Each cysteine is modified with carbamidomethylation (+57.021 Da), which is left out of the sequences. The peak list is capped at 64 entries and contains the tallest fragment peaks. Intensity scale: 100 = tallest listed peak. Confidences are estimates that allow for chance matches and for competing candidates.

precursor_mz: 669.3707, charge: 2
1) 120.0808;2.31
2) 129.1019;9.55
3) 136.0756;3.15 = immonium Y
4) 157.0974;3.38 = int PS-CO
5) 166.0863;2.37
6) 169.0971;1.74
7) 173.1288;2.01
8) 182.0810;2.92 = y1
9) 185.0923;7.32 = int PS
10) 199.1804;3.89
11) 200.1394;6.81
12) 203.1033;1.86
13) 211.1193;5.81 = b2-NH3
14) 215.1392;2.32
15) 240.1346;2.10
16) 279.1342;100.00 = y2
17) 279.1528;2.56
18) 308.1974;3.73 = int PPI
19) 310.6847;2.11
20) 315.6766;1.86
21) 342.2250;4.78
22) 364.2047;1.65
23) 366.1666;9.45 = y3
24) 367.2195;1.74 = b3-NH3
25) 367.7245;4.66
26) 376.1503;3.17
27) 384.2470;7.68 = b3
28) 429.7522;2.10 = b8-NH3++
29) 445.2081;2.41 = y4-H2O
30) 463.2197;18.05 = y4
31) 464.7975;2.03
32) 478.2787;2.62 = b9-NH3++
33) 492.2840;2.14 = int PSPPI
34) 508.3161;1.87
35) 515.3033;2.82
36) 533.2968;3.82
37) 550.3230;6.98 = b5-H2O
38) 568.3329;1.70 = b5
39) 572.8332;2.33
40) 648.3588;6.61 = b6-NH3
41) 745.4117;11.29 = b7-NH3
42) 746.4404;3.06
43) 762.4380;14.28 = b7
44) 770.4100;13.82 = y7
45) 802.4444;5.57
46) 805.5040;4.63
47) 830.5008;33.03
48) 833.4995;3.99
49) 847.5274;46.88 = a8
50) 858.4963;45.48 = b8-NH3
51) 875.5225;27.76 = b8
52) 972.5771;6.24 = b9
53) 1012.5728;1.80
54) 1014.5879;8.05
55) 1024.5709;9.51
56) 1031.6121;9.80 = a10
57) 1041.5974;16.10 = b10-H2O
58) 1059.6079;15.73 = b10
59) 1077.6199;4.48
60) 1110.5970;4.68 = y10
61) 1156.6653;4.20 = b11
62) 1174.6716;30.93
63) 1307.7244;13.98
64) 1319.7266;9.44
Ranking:
- ARRPSPPIPSPY, probability 99%
Modified residues: none
Explained intensity: 67%
Protein's organism: Caenorhabditis elegans
Residues whose order the peaks leave open: A1-R2, P4-S5

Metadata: Organism: Caenorhabditis elegans. Sample conditions: strain: syp-4::ha(ie29); gfp::cosa-1(meIs8); genotype: HA-tagged SYP-4, GFP-tagged COSA-1; material: meiotic nuclei from germline; time: young adult (48 hours after L1); medium: peptone-enriched nematode growth medium with E. coli OP50; treatment: bait: anti-HA antibody (SYP-4::HA); extract: anti-HA immunoprecipitation, in-gel digestion. The digest was prepared with chymotrypsin.